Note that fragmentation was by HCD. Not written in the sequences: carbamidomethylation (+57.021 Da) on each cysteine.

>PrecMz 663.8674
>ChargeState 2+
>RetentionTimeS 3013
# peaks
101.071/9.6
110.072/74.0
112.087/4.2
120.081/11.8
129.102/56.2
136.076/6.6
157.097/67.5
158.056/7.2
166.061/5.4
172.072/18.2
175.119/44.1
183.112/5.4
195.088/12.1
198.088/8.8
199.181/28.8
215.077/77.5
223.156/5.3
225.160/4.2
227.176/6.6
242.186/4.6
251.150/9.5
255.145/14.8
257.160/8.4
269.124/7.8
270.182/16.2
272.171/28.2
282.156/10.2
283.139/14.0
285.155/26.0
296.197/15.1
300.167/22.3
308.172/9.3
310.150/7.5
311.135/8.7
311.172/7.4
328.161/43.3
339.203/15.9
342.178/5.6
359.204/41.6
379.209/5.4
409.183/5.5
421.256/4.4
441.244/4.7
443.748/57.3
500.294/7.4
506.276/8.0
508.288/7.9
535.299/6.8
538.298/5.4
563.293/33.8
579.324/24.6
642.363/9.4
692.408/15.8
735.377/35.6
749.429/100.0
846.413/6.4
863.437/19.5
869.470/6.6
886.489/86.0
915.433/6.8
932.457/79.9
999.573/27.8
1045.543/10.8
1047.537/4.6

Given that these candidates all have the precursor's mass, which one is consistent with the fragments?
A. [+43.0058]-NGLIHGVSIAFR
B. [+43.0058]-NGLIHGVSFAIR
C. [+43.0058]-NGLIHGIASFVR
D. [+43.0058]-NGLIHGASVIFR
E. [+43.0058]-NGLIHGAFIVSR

[+43.0058]-NGLIHGIASFVR, choice C. The b and y ions that match come to 11 for A, 11 for B, 14 for C, 11 for D and 11 for E.

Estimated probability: 0.99
Peaks accounted for: imm H (110.072); imm R-NH3 (112.087); imm F (120.081); b1 (158.056); y1 (175.119); int HG (195.088); int LI-CO (199.181); b2 (215.077); int IH-CO (223.156); int LI (227.176); int IH (251.150); y2-NH3 (257.160); a3 (300.167); int IHG (308.172); b3-H2O (310.150); b3-NH3 (311.135); b3 (328.161); int HGIA (379.209); y3 (421.256); b4 (441.244); y8 2+ (443.748); y9 2+ (500.294); y4 (508.288); y5 (579.324); y6 (692.408); y7 (749.429); y8-NH3 (869.470); y8 (886.489); y9 (999.573)